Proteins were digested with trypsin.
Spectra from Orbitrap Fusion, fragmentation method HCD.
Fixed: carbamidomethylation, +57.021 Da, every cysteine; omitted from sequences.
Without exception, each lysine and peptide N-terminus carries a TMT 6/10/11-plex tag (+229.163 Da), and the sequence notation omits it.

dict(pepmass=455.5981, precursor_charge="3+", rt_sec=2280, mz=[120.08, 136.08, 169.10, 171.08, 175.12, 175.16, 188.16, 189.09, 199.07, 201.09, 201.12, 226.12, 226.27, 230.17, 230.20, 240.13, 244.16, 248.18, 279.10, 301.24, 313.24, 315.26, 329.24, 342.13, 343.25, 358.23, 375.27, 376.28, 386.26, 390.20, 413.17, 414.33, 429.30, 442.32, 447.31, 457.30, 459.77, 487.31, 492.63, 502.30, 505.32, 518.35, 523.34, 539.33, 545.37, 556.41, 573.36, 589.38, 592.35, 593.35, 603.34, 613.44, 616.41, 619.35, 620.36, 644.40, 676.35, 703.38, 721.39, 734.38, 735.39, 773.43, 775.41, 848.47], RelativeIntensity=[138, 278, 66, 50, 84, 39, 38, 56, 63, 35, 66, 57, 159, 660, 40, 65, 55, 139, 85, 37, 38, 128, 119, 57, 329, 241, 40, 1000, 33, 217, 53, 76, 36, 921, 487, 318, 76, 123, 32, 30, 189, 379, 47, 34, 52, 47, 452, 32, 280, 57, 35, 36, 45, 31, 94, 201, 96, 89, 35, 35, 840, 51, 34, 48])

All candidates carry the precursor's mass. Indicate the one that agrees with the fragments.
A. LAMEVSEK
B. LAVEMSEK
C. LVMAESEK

C, namely LVMAESEK. Matched b and y ions per candidate: 5 for A, 5 for B and 9 for C.

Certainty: very high
Explained peaks:
201.09 int. AE
230.17 whole tag
244.16 y2-H2O 2+
315.26 a1
343.25 b1
376.28 y1
414.33 a2
442.32 b2
487.31 y2-H2O
505.32 y2
545.37 a3
573.36 b3
592.35 y3
644.40 b4
703.38 y4-H2O
721.39 y4
773.43 b5